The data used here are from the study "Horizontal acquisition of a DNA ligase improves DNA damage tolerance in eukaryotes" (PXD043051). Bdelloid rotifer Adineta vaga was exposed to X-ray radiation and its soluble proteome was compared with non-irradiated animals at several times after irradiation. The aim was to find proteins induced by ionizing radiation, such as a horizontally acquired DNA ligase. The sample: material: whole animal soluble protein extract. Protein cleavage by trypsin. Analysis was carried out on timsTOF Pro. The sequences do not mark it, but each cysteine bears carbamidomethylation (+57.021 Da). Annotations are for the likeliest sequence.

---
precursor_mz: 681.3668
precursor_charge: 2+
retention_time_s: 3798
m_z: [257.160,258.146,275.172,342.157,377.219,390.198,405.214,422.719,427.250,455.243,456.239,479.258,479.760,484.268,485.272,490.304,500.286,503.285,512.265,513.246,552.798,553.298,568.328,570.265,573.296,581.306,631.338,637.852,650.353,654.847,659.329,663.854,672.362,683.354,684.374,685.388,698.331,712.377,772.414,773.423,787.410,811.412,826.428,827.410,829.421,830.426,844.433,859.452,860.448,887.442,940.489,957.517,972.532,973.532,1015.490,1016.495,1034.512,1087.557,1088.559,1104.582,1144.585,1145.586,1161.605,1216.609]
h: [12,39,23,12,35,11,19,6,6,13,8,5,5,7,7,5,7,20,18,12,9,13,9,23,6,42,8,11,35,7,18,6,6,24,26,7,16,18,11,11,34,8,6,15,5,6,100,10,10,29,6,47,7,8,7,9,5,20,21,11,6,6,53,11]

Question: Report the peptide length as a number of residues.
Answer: Length: 12 residues.

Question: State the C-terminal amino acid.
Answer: Lysine (K)

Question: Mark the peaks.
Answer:
ion	m/z
y7	844.433
y10	1161.605
y8	957.517
y10^2	581.306
b3	258.146
y5	650.353
a4	377.219
y6	787.410
y2	275.172
b10+i	1088.559
y4	503.285
b10	1087.557
b4	405.214
b7	712.377
y7-NH3	827.410
int. FIGH	455.243
int. HFLD	513.246
y2-H2O	257.160
int. GHF	342.157
y11^2	637.852
y9	1104.582
y3	390.198
b8+i	860.448
b8	859.452
y9^2	552.798
b9+i	973.532
y4-H2O	485.272
b9	972.532
b5-H2O	500.286
precursor-H2O^2	672.362
y10-NH3+i	1145.586
y7-H2O	826.428
y10-NH3	1144.585
y7^2	422.719
y8-NH3	940.489
y8^2+i	479.760
y8^2	479.258

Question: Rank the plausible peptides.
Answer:
- SLGFIGHFLDQK [very strong, 99%]

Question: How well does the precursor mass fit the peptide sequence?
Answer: Error +3.8 ppm vs. calculated m/z 681.3642.

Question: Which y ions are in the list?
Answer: y2, y3, y4, y5, y6, y7, y8, y9, y10 and y11.

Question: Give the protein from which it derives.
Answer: ATP-citrate synthase (EDS130_LOCUS16050, A0A814MB31, Adineta ricciae), residues 1070 to 1081; number of other genes with the same peptide: 8.

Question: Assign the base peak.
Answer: The ion observed at m/z 844.433 is y7. It represents the last 7 residues (GHFLDQK), charge 1+.